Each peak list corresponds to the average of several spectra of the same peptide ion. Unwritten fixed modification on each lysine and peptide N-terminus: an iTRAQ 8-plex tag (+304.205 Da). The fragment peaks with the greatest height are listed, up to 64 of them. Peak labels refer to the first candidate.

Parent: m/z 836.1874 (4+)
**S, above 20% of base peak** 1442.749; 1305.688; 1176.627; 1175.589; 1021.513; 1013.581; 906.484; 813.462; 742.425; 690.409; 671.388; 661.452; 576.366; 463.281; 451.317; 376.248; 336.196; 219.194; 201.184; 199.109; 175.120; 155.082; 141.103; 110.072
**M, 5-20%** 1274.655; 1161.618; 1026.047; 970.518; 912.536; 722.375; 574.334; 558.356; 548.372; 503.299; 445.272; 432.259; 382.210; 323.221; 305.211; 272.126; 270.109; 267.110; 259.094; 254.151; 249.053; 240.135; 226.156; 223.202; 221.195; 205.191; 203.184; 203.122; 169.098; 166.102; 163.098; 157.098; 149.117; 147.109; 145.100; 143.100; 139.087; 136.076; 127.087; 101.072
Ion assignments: {"Imm-Q": 101.072, "Imm-H": 110.072, "PG-CO internal": 127.087, "Imm-Y": 136.076, "AP-CO internal": 141.103, "PG internal": 155.082, "GV internal": 157.098, "AP internal": 169.098, "y1": 175.120, "AAP internal": 240.135, "PGV internal": 254.151, "HE internal": 267.110, "DPG internal": 270.109, "GVD internal": 272.126, "cleaved tag": 305.211, "y7^2": 336.196, "b1": 376.248, "PGVQ internal": 382.210, "y4": 432.259, "b2-H2O": 445.272, "b2": 463.281, "y5": 503.299, "a3": 548.372, "b3-H2O": 558.356, "y6": 574.334, "b3": 576.366, "y7": 671.388, "b4": 690.409, "y8": 742.425, "y9": 813.462, "b6": 906.484, "y10": 912.536, "y19^2": 970.518, "y11": 1013.581, "b7": 1021.513, "y20-NH3^2": 1026.047, "b9": 1175.589, "y12": 1176.627, "b10": 1274.655, "y13": 1305.688, "y14": 1442.749}
Peptide call: ASINTDDPGVQGVDIIHEYTVAAPAAGLSR [very strong, 99%]
Monoisotopic mass: 3340.7206 Da
Intensity explained: 72%
Taxon: Escherichia coli
Stretches of unproven order: T5-D6, P8-G9, G12-I16, G27-S29

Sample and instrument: Material from Escherichia coli was analysed. The method of fragmentation was HCD.